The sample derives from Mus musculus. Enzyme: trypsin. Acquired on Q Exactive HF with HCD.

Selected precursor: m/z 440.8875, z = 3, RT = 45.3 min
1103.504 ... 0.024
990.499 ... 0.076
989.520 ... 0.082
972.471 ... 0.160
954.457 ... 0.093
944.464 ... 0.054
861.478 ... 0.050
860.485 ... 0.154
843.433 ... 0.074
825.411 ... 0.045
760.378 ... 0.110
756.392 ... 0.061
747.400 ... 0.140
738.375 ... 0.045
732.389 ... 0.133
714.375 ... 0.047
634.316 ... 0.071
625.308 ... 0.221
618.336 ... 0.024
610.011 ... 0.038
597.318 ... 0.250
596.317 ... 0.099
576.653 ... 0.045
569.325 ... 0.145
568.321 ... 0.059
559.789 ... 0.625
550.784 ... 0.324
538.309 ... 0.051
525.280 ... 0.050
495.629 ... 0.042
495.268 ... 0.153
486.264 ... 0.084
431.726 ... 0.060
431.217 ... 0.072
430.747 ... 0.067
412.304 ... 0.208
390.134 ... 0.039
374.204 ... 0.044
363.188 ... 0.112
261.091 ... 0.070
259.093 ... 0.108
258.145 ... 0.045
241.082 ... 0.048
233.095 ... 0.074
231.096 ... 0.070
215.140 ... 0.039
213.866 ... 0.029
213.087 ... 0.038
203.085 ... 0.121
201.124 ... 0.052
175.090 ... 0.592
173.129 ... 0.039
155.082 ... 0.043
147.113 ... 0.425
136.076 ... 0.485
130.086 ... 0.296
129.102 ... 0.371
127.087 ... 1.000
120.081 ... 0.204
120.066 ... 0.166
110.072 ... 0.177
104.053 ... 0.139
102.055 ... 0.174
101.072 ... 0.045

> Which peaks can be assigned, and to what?
imm E (102.06); imm M (104.05); y1-H2O+ (129.10); y1-NH3+ (130.09); y1+ (147.11); a2+ (175.09); b2+ (203.09); y4-NH3++ (231.10); ME-CO internal (233.10); EE-H2O internal (241.08); y2-H2O+ (258.15); EE internal (259.09); ME internal (261.09); y3+ (363.19); y6++ (374.20); MEE internal (390.13); y7++ (430.75); y8-H2O++ (486.26); y8++ (495.27); y9-H2O++ (550.78); y9++ (559.79); y10++ (625.31); y5+ (634.32); y6+ (747.40); b7+ (843.43); y7+ (860.49); y8+ (989.52)

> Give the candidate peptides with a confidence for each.
1. AMEEILRDSEK (99%)

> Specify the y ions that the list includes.
y1, y3, y5, y6, y7, y8, y9 and y10.

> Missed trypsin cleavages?
Count: 1. Location: after R7.